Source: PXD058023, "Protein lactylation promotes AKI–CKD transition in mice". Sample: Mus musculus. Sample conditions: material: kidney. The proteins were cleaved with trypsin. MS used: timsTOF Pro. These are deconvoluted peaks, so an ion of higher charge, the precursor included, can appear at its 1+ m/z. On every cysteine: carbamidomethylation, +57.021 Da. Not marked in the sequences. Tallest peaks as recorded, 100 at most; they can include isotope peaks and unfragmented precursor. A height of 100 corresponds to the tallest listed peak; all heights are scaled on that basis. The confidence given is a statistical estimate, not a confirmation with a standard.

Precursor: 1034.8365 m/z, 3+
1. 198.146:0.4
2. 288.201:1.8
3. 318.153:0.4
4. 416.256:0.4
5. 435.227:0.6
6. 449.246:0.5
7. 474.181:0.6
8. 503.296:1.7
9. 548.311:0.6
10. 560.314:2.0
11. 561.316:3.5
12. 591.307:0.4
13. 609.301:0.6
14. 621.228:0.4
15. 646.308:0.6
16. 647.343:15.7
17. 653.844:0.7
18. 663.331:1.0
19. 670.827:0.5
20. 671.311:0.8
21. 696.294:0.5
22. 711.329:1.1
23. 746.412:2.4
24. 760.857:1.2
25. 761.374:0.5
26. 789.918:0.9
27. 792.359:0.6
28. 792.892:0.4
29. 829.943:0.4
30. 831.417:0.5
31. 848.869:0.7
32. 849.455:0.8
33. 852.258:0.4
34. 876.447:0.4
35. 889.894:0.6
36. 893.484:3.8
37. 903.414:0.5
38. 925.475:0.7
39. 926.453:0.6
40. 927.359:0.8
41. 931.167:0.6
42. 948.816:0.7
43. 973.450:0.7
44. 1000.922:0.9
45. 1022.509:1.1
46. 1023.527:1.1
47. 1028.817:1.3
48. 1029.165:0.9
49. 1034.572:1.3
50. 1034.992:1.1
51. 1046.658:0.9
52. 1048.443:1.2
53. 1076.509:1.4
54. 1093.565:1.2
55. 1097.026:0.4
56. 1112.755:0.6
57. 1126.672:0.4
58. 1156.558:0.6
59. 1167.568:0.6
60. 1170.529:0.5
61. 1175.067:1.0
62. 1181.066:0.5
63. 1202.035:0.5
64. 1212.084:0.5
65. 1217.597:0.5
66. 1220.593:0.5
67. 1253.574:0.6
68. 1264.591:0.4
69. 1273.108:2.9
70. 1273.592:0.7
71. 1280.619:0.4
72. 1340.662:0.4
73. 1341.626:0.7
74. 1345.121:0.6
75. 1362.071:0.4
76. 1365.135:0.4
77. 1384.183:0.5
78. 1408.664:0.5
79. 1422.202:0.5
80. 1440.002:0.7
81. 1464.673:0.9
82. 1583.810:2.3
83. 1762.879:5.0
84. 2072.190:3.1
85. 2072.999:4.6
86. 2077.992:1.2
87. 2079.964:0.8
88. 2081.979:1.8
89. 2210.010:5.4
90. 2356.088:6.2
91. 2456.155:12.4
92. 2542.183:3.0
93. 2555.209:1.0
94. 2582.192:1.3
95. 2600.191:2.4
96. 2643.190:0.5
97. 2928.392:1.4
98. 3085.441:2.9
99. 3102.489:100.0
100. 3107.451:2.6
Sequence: YTALVDQEEKEDVK(+114.04)SCAEFVSGSQLR
Match confidence: 40%
Other contenders: none
Precursor neutral mass: 3101.488 Da
Fragment assignments:
p 3102.49
y6 647.34
b20 2456.16
b18 2210.01
b14 1762.88
y8 893.48
y7 746.41
b22 2600.19
y5 560.31
y2 288.20
y4 503.30
b25 2928.39
p-H2O 3+ 1028.82
b22-H2O 2582.19
y10 1093.57
b13 2+ 760.86
y9 1022.51
b12 2+ 711.33
y21 2555.21
b6 663.33
b25 2+ 1464.67
p-NH3 3+ 1029.17
y19 2+ 1156.56
y11 1253.57
b5 548.31
y20-NH3 2+ 1212.08
y12 2+ 670.83
b4 449.25
b8-NH3 903.41
b19-NH3 2+ 1170.53
y20 2+ 1220.59
y23 2+ 1384.18
y8-NH3 876.45
y3 416.26